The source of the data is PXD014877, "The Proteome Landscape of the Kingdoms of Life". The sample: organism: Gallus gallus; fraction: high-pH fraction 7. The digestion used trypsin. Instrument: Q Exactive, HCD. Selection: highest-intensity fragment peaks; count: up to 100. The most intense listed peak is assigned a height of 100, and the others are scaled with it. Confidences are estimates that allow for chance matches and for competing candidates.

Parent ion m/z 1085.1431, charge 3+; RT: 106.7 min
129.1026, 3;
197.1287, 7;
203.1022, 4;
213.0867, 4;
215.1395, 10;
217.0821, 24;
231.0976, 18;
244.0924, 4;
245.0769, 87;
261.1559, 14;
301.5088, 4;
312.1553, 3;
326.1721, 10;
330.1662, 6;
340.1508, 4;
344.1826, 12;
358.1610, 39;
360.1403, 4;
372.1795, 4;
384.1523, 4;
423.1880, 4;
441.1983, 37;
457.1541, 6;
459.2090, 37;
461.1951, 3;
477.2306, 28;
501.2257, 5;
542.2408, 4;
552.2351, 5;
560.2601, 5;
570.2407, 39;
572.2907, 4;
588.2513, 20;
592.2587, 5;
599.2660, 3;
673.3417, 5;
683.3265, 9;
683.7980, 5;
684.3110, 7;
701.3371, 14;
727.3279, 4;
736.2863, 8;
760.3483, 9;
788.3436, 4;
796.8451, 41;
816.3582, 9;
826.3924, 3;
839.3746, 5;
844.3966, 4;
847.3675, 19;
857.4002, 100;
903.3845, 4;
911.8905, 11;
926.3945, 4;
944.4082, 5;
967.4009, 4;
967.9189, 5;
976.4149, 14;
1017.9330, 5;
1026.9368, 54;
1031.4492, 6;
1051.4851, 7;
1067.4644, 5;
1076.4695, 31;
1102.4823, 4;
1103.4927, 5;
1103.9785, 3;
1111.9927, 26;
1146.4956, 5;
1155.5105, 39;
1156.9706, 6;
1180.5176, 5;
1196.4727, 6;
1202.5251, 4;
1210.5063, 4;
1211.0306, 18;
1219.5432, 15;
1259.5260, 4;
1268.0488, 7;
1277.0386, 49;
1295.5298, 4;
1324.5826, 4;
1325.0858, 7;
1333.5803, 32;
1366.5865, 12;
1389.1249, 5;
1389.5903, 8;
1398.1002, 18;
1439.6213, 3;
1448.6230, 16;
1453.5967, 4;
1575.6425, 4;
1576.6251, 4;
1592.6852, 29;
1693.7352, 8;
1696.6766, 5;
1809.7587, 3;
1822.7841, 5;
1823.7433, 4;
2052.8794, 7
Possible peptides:
  DELTELDQSAVTEETPEGEEH[+57.0215]PPADSENK	probable, 90%
Modifications: carbamidomethylation on H21
Chemical formula: C133H205N35O60
Backbone bonds with an ion: 22 of 28
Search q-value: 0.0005
Neutral mass: 3252.407 Da
Order taken from the database: D1-E2, P16-E17, G18-E19, P23-A24, S26-E27, N28-K29
Assigned peaks:
- 261.1559: y2
- 477.2306: y4
- 592.2587: y5
- 760.3483: y7
- 857.4002: y8
- 1051.4851: y9
- 1180.5176: y10
- 1366.5865: y12
- 683.7980: y12(2+)
- 1592.6852: y14
- 796.8451: y14(2+)
- 1693.7352: y15
- 847.3675: y15(2+)
- 1822.7841: y16
- 911.8905: y16(2+)
- 976.4149: y17(2+)
- 2052.8794: y18
- 1026.9368: y18(2+)
- 1076.4695: y19(2+)
- 1111.9927: y20(2+)
- 1155.5105: y21(2+)
- 1219.5432: y22(2+)
- 1277.0386: y23(2+)
- 1333.5803: y24(2+)
- 1398.1002: y25(2+)
- 1448.6230: y26(2+)
- 245.0769: b2
- 358.1610: b3
- 459.2090: b4
- 588.2513: b5
- 701.3371: b6
- 816.3582: b7
- 944.4082: b8
- 1031.4492: b9
- 1102.4823: b10
- 129.1026: y1-H2O
- 1575.6425: y14-NH3
- 788.3436: y14-NH3(2+)
- 903.3845: y16-NH3(2+)
- 967.4009: y17-H2O(2+)
- 1017.9330: y18-H2O(2+)
- 1067.4644: y19-H2O(2+)
- 1146.4956: y21-H2O(2+)
- 1211.0306: y22-NH3(2+)
- 1268.0488: y23-H2O(2+)
- 1324.5826: y24-H2O(2+)
- 1325.0858: y24-NH3(2+)
- 1389.5903: y25-NH3(2+)
- 1439.6213: y26-H2O(2+)
- 340.1508: b3-H2O
- 441.1983: b4-H2O
- 570.2407: b5-H2O
- 683.3265: b6-H2O
- 217.0821: a2
- 330.1662: a3
- 560.2601: a5
- 673.3417: a6
- 197.1287: int(LT-H2O)
- 203.1022: int(TE-CO)
- 213.0867: int(TE-H2O)
- 215.1395: int(LT)
- 231.0976: int(TE)
- 244.0924: int(DQ)
- 326.1721: int(ELT-H2O)
- 344.1826: int(ELT)
- 360.1403: int(TEE)
- 736.2863: int(PEGEEH[+57.0215])
- 1103.4927: b10 M+1